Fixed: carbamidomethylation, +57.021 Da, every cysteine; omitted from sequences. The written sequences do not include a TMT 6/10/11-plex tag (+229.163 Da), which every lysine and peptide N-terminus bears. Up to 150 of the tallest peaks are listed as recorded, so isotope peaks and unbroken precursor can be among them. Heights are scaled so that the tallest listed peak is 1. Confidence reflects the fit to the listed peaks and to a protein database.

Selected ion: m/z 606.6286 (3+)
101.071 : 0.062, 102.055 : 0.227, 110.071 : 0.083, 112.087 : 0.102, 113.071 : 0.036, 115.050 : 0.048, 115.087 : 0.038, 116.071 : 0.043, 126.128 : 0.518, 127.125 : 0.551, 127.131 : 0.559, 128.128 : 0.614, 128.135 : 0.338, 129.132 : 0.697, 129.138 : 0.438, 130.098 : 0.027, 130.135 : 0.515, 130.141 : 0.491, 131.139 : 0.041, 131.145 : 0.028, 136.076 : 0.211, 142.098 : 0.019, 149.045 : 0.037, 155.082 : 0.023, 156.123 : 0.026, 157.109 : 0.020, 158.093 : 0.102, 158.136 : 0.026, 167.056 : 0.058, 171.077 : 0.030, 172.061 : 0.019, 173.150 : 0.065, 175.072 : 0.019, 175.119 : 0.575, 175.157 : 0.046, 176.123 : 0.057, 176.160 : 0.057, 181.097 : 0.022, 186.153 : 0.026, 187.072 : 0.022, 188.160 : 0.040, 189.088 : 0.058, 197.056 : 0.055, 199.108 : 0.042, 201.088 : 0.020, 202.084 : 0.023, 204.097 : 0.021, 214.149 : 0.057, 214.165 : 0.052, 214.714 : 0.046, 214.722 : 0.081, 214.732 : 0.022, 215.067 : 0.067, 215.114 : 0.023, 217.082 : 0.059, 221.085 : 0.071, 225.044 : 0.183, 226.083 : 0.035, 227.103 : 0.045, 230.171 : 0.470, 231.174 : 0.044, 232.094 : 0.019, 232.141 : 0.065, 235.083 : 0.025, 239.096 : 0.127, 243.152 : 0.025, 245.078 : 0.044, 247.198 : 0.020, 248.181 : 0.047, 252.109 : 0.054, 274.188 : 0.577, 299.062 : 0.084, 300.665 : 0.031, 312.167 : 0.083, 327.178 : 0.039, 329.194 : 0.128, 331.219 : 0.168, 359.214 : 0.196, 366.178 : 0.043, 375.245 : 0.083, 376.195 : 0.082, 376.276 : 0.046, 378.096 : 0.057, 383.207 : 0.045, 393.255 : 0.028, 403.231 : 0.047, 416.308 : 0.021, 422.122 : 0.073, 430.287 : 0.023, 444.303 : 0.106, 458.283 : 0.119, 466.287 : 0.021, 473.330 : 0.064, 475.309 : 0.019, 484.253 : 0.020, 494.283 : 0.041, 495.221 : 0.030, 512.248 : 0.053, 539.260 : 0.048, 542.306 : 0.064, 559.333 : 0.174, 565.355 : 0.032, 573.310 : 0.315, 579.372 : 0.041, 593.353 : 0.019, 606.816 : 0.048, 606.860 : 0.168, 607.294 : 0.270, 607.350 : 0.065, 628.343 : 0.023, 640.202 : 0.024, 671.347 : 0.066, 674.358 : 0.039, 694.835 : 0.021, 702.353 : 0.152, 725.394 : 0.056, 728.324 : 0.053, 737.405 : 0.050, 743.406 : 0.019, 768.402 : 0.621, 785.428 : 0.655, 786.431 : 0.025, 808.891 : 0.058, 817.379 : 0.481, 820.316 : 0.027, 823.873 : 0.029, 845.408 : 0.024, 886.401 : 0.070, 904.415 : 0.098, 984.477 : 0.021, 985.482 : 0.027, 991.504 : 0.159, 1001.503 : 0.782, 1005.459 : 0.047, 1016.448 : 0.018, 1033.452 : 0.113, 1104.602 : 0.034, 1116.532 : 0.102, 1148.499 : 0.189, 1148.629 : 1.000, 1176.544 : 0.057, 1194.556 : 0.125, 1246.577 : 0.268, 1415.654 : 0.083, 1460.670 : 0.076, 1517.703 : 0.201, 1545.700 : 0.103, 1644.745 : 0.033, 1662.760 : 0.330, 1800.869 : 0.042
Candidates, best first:
1) EVDEDSEPEREVR: 99%
Mods: only the fixed ones
Chemical formula: C71[13C]4H121N20[15N]O31
Error: -0.1 ppm
Backbone bonds with an ion: 11 of 12
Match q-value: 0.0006
From protein: Ubiquitin carboxyl-terminal hydrolase 39 (USP39, Q53GS9)
Position in protein: 77-89
Order taken from the database: P8-E9
What each peak is:
y1	175.119
y2	274.188
y3	403.231
y4	559.333
y6	785.428
y8	1001.503
y9	1116.532
b1	359.214
b2	458.283
b3	573.310
b4	702.353
b5	817.379
b6	904.415
b7	1033.452
b10	1415.654
y1-H2O	157.109
y1-NH3	158.093
y4-NH3	542.306
y5-NH3	671.347
y6-NH3	768.402
y8-NH3	984.477
b6-H2O	886.401
a1	331.219
a2	430.287
a4	674.358
a7	1005.459
SE-CO internal	189.088
EP-CO internal	199.108
SE internal	217.082
EP internal	227.103
DE internal	245.078
PER internal	383.207
EPER internal	512.248
immonium E	102.055
immonium R-NH3	112.087
intact tag	230.171
reporter ion	126.128
reporter ion	127.125
reporter ion	127.131
reporter ion	128.128
reporter ion	128.135
reporter ion	129.132
reporter ion	129.138
reporter ion	130.135
reporter ion	130.141
reporter ion	131.139
reporter ion	131.145
y1 13C	176.123
intact tag 13C	231.174
y6 13C	786.431

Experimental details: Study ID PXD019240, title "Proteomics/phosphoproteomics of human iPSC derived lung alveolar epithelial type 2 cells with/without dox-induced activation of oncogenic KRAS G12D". The sample was obtained from Homo sapiens. Digest: trypsin. The mass spectrometer was Q Exactive HF-X. These are deconvoluted peaks, so an ion of higher charge, the precursor included, can appear at its 1+ m/z.